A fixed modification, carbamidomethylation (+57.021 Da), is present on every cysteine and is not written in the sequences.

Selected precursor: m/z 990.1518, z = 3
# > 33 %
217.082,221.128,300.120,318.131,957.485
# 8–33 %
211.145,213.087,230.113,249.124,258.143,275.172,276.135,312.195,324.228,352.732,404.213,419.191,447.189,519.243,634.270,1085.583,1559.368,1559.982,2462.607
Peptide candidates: {"TDTFQTPILEFEAFQDKPLLDDEQK": "highly likely, 90%"}
Mods: none
Theoretical neutral mass: 2967.4389 Da
Mass error: -1.8 ppm
Intensity explained: 85%
Cleavages seen: 8 of 24
Assignments:
y2	275.172
y3	404.213
y4	519.243
y5	634.270
y8	957.485
y9	1085.583
b2	217.082
b3	318.131
y2-NH3	258.143
b3-H2O	300.120
b4-H2O	447.189
internal PI	211.145
internal TF-CO	221.128
internal QT	230.113
internal TF	249.124
internal FQ	276.135
internal PIL	324.228

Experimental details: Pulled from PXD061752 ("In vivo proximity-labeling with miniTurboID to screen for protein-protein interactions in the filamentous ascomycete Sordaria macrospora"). Derived from Sordaria macrospora. Conditions of this sample: material: mycelium, biotin affinity-enriched proteins; medium: Biomalt maize medium. The proteins underwent trypsin digestion. The instrument used was Q Exactive HF. Peaks come from MaxQuant's processed lists, in which most multiply charged fragments are given as 1+.